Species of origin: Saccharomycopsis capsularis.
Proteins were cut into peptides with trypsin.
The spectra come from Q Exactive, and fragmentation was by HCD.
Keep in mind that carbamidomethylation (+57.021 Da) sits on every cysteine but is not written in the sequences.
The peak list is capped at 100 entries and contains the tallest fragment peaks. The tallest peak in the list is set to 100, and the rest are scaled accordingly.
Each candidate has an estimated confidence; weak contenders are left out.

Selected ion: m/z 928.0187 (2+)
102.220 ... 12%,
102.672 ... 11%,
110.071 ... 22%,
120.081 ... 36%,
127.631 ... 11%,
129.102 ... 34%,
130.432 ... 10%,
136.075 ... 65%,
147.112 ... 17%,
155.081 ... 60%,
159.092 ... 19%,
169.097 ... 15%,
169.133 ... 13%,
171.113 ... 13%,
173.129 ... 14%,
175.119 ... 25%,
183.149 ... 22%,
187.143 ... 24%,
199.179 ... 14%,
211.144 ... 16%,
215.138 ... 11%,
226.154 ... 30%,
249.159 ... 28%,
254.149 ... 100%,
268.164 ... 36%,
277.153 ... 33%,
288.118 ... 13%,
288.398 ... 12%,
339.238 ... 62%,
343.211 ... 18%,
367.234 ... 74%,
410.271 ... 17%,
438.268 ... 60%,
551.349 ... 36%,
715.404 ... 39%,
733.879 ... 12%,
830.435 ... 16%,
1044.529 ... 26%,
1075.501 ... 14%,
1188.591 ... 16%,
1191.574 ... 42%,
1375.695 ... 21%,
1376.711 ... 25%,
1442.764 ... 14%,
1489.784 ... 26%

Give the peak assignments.
254.149 int(PGV); 367.234 b4; 339.238 a4; 438.268 int(PGVIA); 715.404 y7; 120.081 immonium F; 551.349 b6; 268.164 b3; 1044.529 y10; 175.119 y1; 183.149 a2; 1375.695 y13; 343.211 y3; 830.435 y8; 211.144 b2

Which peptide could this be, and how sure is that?
IPGVIALFDVDGTLTPAR 0.99

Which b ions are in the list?
b2, b3, b4 and b6.

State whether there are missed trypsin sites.
Zero.

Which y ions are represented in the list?
y1, y3, y7, y8, y10 and y13.